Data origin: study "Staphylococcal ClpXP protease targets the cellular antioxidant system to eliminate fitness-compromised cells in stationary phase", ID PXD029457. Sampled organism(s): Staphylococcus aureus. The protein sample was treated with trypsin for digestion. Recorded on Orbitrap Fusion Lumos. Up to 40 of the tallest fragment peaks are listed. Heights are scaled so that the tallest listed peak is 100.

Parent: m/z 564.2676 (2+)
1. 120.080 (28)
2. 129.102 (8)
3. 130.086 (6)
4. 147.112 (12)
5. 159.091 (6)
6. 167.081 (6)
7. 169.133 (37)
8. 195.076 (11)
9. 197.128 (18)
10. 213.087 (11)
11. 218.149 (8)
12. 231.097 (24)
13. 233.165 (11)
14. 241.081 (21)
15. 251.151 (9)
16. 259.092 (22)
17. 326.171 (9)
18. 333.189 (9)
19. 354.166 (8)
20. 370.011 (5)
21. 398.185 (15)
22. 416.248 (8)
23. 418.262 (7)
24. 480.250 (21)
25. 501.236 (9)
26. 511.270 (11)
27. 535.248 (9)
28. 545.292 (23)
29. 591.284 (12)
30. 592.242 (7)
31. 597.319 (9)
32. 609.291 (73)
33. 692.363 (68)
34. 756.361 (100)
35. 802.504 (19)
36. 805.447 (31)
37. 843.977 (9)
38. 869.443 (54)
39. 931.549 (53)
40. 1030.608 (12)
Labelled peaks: y1 147.112 | y4 480.250 | y5 609.291 | y6 756.361 | y7 869.443 | b2 259.092 | y1-H2O 129.102 | y1-NH3 130.086 | y4-CH4SO 416.248 | y5-CH4SO 545.292 | y5-H2O 591.284 | y6-CH4SO 692.363 | y7-CH4SO 805.447 | b2-H2O 241.081 | b3-H2O 354.166 | b4-H2O 501.236 | a2 231.097 | F immonium 120.080
Candidate peptides:
1. EELFEM[+15.9949]SVK: firm
Modifications: oxidation on M6
Elemental formula: C49H78N10O18S
Share of listed intensity explained: 64%
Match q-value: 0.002
Neutral mass: 1126.521 Da